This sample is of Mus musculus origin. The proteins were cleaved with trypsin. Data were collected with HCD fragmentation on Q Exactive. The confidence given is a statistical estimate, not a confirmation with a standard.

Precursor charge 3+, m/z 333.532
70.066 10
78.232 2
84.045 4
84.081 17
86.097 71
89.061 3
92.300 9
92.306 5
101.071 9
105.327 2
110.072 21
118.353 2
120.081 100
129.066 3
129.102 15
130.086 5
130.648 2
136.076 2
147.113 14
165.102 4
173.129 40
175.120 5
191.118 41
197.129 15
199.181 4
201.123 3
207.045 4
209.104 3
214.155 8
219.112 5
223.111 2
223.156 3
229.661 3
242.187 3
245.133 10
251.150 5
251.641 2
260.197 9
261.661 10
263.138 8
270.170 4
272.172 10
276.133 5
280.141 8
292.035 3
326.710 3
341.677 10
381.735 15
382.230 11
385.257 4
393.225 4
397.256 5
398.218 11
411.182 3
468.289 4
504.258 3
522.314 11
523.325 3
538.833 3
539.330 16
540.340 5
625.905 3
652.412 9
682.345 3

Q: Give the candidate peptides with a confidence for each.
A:
1) AFQIAAHLK (very high)

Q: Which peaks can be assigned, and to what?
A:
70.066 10 n/a
78.232 2 n/a
84.045 4 imm Q-NH3
84.081 17 imm K-NH3
86.097 71 imm L/I
89.061 3 n/a
92.300 9 n/a
92.306 5 n/a
101.071 9 imm Q
105.327 2 n/a
110.072 21 imm H
118.353 2 n/a
120.081 100 imm F
129.066 3 n/a
129.102 15 y1-H2O
130.086 5 y1-NH3
130.648 2 n/a
136.076 2 n/a
147.113 14 y1
165.102 4 n/a
173.129 40 n/a
175.120 5 n/a
191.118 41 a2
197.129 15 n/a
199.181 4 n/a
201.123 3 n/a
207.045 4 n/a
209.104 3 int(AH)
214.155 8 n/a
219.112 5 b2
223.111 2 n/a
223.156 3 int(HL-CO)
229.661 3 n/a
242.187 3 y2-H2O
245.133 10 n/a
251.150 5 int(HL)
251.641 2 n/a
260.197 9 y2
261.661 10 n/a
263.138 8 n/a
270.170 4 y5++
272.172 10 n/a
276.133 5 int(FQ)
280.141 8 int(AAH)
292.035 3 n/a
326.710 3 y6++
341.677 10 n/a
381.735 15 n/a
382.230 11 y7-NH3++
385.257 4 n/a
393.225 4 int(IAAH)
397.256 5 y3
398.218 11 n/a
411.182 3 n/a
468.289 4 y4
504.258 3 n/a
522.314 11 n/a
523.325 3 n/a
538.833 3 n/a
539.330 16 y5
540.340 5 n/a
625.905 3 n/a
652.412 9 y6
682.345 3 n/a

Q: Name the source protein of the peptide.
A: Isoform 2 of Inhibitor of nuclear factor kappa-B kinase-interacting protein (Ikbip, Q9DBZ1-2), residues 109 to 117.